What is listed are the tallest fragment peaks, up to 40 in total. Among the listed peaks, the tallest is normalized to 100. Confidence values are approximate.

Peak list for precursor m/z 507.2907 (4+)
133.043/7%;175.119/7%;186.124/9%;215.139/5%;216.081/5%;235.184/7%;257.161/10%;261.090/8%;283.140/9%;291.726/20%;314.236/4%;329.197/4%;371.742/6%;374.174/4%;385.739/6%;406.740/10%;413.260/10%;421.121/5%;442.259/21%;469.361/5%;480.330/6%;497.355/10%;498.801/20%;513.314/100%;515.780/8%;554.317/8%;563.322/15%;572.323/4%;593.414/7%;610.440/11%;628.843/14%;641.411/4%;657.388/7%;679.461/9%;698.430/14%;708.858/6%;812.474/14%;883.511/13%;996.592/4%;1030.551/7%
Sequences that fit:
- KRLVLC(+57.02)MELANGKPQIR, 0.99
Monoisotopic mass: 2025.1340 Da; Precursor mass error: -0.1 ppm; Explained intensity: 81%; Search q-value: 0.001; From protein: ADAMTS-like protein 2 (Adamtsl2, Q7TSK7); Position in protein: 822-838; Taxon: Mus musculus
Ion assignments:
175.119 y1
513.314 y4
257.161 y4 2+
641.411 y5
698.430 y6
812.474 y7
406.740 y7 2+
883.511 y8
442.259 y8 2+
996.592 y9
498.801 y9 2+
563.322 y10 2+
628.843 y11 2+
708.858 y12 2+
497.355 b4
610.440 b5
385.739 b6 2+
1030.551 b8
515.780 b8 2+
572.323 b9 2+
554.317 y10-H2O 2+
480.330 b4-NH3
593.414 b5-NH3
469.361 a4
186.124 int GK
261.090 int ME
374.174 int MEL
421.121 int C(+57.02)ME
133.043 imm(C(cam))

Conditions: Source organism: Mus musculus. The sample: strain: HEK293T (expression host); material: purified recombinant ADAMTSL2-Myc-6xHis protein. Enzyme: trypsin. Run on Q Exactive, fragmented with HCD.